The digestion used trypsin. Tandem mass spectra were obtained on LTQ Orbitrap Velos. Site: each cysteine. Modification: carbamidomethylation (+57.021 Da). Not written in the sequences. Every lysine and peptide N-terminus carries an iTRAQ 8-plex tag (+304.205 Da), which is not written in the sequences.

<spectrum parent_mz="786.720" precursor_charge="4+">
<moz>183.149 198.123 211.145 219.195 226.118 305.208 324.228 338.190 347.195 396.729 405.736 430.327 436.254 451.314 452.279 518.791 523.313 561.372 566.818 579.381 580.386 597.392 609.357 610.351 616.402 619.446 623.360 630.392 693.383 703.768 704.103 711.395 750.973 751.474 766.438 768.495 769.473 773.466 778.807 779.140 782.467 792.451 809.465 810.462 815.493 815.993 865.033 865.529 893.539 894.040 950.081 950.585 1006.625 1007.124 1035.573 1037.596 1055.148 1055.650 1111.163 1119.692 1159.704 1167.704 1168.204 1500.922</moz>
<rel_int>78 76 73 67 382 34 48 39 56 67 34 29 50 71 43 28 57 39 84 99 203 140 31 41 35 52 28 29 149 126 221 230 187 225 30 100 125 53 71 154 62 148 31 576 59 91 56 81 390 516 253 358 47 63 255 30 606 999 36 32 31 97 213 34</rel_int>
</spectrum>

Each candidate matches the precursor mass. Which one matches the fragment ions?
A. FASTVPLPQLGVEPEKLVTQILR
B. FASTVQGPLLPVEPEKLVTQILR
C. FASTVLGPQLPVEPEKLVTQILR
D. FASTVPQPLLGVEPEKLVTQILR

Chosen: D (FASTVPQPLLGVEPEKLVTQILR). Counting the matched b and y ions gives 14 for A, 12 for B, 13 for C and 18 for D.

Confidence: 0.99
Peak assignments:
| m/z | ion |
|---|---|
| 1055.650 | y(16)++ iso1 |
| 1055.148 | y(16)++ |
| 810.462 | b(5) |
| 894.040 | y(13)++ iso1 |
| 893.539 | y(13)++ |
| 226.118 | int PQ |
| 950.585 | y(14)++ iso1 |
| 1035.573 | b(7) |
| 950.081 | y(14)++ |
| 711.395 | b(4) |
| 751.474 | y(10)++ iso1 |
| 704.103 | y(16)+++ iso1 |
| 1168.204 | y(18)++ iso1 |
| 750.973 | y(10)++ |
| 779.140 | y(18)+++ iso1 |
| 693.383 | b(4)-H2O |
| 792.451 | b(5)-H2O |
| 703.768 | y(16)+++ |
| 1167.704 | y(18)++ |
| 815.993 | y(11)++ iso1 |
| 865.529 | y(12)++ iso1 |
| 183.149 | int PL-CO |
| 198.123 | int PQ-CO |
| 211.145 | int PL |
| 778.807 | y(18)+++ |
| 1007.124 | y(15)++ iso1 |
| 782.467 | prec-NH3++++ |
| 815.493 | y(11)++ |
| 523.313 | b(2) |
| 865.033 | y(12)++ |
| 436.254 | int PQPL |
| 324.228 | int PLL |
| 1006.625 | y(15)++ |
| 452.279 | b(1) |
| 610.351 | b(3) |
| 1500.922 | y(10) |
| 609.357 | int PLLGVE |
| 630.392 | y(5) |